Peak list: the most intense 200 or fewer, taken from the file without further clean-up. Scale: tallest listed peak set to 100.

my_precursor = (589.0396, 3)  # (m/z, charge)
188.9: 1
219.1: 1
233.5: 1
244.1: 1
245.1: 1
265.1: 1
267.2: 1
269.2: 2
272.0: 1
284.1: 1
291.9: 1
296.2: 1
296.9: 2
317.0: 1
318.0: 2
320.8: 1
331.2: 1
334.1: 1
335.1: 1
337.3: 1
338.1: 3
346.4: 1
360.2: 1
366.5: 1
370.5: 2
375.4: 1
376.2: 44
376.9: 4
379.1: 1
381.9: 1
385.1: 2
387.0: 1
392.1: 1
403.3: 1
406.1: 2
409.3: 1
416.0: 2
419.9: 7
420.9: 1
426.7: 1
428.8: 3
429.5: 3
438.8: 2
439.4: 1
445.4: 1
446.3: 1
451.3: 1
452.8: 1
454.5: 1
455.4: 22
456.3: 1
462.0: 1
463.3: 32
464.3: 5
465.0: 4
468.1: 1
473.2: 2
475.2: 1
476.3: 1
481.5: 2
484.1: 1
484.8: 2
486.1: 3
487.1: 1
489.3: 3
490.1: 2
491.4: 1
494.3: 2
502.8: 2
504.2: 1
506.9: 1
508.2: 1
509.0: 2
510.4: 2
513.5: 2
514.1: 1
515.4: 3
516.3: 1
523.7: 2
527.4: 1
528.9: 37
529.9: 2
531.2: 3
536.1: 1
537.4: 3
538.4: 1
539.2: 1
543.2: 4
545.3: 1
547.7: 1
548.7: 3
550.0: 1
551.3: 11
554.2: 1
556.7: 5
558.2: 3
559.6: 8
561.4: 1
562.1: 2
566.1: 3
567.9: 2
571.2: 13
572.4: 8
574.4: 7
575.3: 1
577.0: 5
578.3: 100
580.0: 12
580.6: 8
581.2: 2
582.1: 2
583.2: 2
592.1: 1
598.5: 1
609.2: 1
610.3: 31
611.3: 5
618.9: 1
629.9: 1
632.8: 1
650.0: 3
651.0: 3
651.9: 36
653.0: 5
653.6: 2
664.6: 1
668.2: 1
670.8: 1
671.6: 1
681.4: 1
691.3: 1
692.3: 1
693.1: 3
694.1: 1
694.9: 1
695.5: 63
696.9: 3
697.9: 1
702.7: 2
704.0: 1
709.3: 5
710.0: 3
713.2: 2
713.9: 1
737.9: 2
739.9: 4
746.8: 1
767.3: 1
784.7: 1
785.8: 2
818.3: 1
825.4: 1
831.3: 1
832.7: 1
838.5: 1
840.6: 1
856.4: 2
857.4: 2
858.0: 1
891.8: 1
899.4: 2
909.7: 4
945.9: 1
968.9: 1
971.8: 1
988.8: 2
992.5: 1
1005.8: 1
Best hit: [TMT6plex]-SLLPVVAFVFSK[TMT6plex], probability 0.99
Mods: a TMT 6/10/11-plex tag on the N-terminus and a TMT 6/10/11-plex tag on K12; Elemental formula: C81[13C]8H143N15[15N]2O19; Calculated mass: 1764.0955 Da; Precursor mass error: +0.8 ppm; Bond coverage: 5 of 11; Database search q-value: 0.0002; Residues the ladder does not order: S1-A7
Identified fragments: 376.2 = y1, 463.3 = y2, 610.3 = y3, 856.4 = y5, 528.9 = b8^2+, 578.3 = b9^2+, 651.9 = b10^2+, 695.5 = b11^2+, 515.4 = a3, 455.4 = b7^2+ or y6-H2O^2+, 611.3 = y3 iso1

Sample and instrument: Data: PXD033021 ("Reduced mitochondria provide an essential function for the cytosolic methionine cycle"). The sample was taken from Paratrimastix pyriformis. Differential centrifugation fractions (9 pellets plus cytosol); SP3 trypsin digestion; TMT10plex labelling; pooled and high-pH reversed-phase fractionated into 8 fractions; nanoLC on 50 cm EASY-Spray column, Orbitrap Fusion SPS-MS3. Conditions of this sample: material: cells; tmt channels: differential centrifugation subcellular fractions (LOPIT). The proteins underwent trypsin digestion. MS instrument: Orbitrap Fusion | fragmentation: CID. Fragment tolerance: 0.5 m/z.